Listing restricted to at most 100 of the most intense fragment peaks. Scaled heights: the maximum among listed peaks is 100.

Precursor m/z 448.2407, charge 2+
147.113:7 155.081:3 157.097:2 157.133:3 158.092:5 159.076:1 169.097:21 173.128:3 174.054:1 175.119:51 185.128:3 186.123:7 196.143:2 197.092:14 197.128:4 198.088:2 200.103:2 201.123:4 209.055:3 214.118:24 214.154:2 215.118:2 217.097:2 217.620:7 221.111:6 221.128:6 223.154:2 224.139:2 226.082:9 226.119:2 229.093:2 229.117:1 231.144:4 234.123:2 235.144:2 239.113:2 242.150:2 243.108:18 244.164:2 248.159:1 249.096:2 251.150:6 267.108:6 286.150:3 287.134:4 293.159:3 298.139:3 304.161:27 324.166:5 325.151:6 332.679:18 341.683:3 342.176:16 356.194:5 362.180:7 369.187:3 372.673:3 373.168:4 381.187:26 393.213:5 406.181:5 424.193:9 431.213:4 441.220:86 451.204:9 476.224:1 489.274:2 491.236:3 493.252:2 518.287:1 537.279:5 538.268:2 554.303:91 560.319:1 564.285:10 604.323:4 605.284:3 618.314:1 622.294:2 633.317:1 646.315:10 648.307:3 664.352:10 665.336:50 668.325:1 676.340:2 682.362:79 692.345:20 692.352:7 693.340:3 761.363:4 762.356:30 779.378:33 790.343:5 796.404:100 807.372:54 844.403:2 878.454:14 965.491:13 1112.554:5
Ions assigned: 175.119: y1 | 304.161: y2 | 441.220: y3 | 554.303: y4 | 682.362: y5 | 341.683: y5²⁺ | 796.404: y6 | 214.118: b2 | 342.176: b3 | 158.092: y1-NH3 | 286.150: y2-H2O | 287.134: y2-NH3 | 424.193: y3-NH3 | 537.279: y4-NH3 | 664.352: y5-H2O | 665.336: y5-NH3 | 332.679: y5-H2O²⁺ | 779.378: y6-NH3 | 197.092: b2-NH3 | 324.166: b3-H2O | 325.151: b3-NH3 | 186.123: a2 | 214.154: int. QL-CO | 223.154: int. LH-CO | 239.113: int. HE-CO | 242.150: int. QL | 243.108: int. NQ | 249.096: int. HE-H2O | 251.150: int. LH | 267.108: int. HE | 356.194: int. NQL | 493.252: int. NQLH
Peptide: VNQLHER
Reliability: 99%
Competing matches: none
Modifications: none
Elemental formula: C37H62N14O12
Error: -0.4 ppm
Intensity explained: 64%
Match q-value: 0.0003
Protein match: Methylcrotonoyl-CoA carboxylase beta chain, mitochondrial (MCCC2, Q9HCC0)
Location: 53-59
Taxon: Homo sapiens
Specificity: one end was not made by the enzyme
Residues whose order the peaks leave open: none

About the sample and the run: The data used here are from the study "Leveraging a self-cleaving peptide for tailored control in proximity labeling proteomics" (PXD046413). Sample species: Homo sapiens. Conditions of this sample: material: cells; extract: streptavidin pull-down of biotinylated proteins. The peptides result from digestion with trypsin. The instrument was Q Exactive HF. Peaks come from MaxQuant's processed lists, in which most multiply charged fragments are given as 1+.